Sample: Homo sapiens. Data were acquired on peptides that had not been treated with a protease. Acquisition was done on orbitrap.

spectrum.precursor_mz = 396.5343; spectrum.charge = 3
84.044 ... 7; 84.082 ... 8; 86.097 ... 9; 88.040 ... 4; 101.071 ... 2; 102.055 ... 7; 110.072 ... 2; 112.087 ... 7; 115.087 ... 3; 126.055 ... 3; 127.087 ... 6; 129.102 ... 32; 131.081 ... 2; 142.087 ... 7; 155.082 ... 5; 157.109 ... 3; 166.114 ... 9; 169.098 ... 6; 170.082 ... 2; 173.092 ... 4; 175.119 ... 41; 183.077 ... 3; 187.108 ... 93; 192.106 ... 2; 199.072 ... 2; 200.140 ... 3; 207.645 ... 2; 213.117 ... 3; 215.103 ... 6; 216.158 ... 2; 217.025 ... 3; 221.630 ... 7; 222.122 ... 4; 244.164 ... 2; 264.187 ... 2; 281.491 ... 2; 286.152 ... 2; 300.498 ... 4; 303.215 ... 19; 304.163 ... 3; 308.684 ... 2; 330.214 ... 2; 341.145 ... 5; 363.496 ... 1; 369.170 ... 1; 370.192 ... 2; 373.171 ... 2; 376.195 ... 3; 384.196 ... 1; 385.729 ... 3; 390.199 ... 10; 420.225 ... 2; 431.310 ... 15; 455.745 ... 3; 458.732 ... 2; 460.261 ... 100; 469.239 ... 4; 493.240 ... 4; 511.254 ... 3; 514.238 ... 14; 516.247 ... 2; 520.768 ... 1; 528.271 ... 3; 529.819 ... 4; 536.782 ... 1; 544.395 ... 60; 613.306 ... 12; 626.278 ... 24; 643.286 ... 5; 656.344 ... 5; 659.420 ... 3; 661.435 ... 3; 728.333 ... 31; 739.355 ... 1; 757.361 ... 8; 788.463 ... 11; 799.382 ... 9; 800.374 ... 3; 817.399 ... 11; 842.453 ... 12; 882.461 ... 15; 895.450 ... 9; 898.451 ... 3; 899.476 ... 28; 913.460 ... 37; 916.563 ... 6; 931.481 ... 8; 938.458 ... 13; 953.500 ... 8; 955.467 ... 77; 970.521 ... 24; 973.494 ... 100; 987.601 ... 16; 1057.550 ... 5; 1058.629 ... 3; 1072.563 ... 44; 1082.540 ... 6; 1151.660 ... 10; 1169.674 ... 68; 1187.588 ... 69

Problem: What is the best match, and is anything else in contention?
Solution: DVGGQRDERR
How sure: very high, 99%
Not ruled out: none found

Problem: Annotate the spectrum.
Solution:
- 973.494: y8
- 460.261: y3
- 187.108: a2
- 1187.588: precursor
- 1072.563: y9
- 175.119: y1
- 728.333: b7
- 613.306: b6
- 166.114: y2++
- 112.087: imm R-NH3
- 102.055: imm E
- 221.630: y3-H2O++
- 84.044: imm E-H2O
- 215.103: b2
- 88.040: a1
- 222.122: y3-NH3++
- 157.109: y1-H2O
- 528.271: y9-NH3++
- 101.071: imm Q
- 286.152: int. ER
- 536.782: y9++